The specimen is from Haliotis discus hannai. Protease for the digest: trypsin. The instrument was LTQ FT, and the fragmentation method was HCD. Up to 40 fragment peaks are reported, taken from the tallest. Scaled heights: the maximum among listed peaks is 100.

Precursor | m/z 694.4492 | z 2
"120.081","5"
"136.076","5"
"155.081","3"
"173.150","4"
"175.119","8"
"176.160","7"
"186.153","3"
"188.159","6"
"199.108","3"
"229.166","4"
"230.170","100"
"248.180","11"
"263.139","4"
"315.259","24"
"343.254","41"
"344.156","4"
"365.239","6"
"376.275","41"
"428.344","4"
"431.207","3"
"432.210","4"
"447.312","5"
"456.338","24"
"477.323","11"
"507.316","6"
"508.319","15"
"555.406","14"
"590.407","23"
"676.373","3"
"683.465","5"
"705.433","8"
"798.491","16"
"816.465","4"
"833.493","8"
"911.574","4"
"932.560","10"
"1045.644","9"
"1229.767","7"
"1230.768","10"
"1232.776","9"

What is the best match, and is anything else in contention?
[TMT6plex]-IIVQDLTK[TMT6plex]
Reliability: near certain, 99%

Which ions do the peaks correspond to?
tag ion 230.17
a1 315.26
b1 343.25
y1 376.28
a2 428.34
b2 456.34
y2 477.32
b3 555.41
y3 590.41
b4 683.47
y4 705.43
b5 798.49
y5-NH3 816.47
y5 833.49
b6 911.57
y6 932.56
y7 1045.64